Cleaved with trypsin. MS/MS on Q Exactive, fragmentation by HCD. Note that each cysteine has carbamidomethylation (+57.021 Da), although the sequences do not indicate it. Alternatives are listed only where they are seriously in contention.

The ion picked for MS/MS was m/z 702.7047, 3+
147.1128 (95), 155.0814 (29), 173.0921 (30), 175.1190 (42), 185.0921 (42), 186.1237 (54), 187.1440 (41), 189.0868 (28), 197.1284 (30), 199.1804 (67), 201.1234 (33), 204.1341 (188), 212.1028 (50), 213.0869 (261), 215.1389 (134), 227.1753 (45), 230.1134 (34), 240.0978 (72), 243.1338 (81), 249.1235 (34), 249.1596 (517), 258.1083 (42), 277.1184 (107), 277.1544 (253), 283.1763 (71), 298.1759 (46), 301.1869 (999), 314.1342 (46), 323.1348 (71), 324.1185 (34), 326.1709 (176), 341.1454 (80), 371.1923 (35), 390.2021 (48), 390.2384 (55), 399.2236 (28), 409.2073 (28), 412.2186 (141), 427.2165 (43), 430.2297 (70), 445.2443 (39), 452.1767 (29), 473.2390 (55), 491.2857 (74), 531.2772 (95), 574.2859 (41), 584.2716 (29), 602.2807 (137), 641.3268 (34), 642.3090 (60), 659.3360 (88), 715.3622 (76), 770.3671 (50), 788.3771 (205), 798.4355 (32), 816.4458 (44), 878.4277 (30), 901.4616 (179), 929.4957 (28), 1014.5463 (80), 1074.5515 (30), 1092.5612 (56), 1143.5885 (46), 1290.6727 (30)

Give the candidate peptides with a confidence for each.
1. YILTPDIFEIIEQTEPGK [99%]

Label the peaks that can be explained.
y3 301.1869; a2 249.1596; internal PD 213.0869; b2 277.1544; y7 788.3771; y2 204.1341; y8 901.4616; internal PDI 326.1709; y4-H2O 412.2186; internal PDIFE 602.2807; internal LT 215.1389; internal FE 277.1184; y1 147.1128; y5 531.2772; y6 659.3360; internal EI 243.1338; y9 1014.5463; internal PDIFEI 715.3622; b4 491.2857; internal EQ-H2O 240.0978; y3-H2O 283.1763; y4 430.2297; internal IL-CO 199.1804; y6-NH3 642.3090; b9 1092.5612; b3 390.2384; internal PDIF 473.2390; y2-H2O 186.1237; internal QT-H2O 212.1028; y7-H2O 770.3671; internal IFE 390.2021; y10 1143.5885; internal TPD 314.1342; internal IL 227.1753; b7 816.4458; internal LTPD 427.2165; internal PD-CO 185.0921; internal EQ 258.1083; internal LT-CO 187.1440; internal IEQ 371.1923; internal QT 230.1134; internal FE-CO 249.1235; y6-H2O 641.3268; b7-H2O 798.4355; b9-H2O 1074.5515; internal LT-H2O 197.1284; internal PG 155.0814

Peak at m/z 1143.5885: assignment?
m/z 1143.5885 corresponds to y10, i.e. the last 10 residues (EIIEQTEPGK), charge 1+.

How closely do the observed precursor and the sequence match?
The calculated m/z equals 702.7050; accordingly, the error equals -0.5 ppm.

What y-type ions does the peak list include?
y1, y2, y3, y4, y5, y6, y7, y8, y9 and y10.